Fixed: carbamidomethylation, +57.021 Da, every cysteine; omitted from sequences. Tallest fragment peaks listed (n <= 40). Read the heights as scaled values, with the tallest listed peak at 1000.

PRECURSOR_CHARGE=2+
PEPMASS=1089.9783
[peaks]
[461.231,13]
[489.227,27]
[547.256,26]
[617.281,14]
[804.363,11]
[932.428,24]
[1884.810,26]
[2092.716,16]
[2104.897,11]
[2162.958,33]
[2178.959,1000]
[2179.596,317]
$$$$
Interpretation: FFGHGAEDSLADQAAN[Deamidated]EWGR (fairly confident)
Theoretical neutral mass: 2177.9403 Da | Precursor mass error: +0.8 ppm | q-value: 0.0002 | Protein's organism: Homo sapiens | Residues whose order the peaks leave open: G3-H4, G5-A6, E7-D12, A14-N16, E17-R20
Interpreted peaks:
y4 547.256
y7 804.363
y8 932.428
y18 1884.810
b4 489.227
b6 617.281
a4 461.231
p 2178.959

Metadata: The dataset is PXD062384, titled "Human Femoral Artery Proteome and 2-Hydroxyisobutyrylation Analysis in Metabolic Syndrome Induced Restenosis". Material from Homo sapiens was analysed. Proteolysis was carried out with trypsin. The experiment used timsTOF Pro as its mass spectrometer. Peaks come from MaxQuant's processed lists, in which most multiply charged fragments are given as 1+.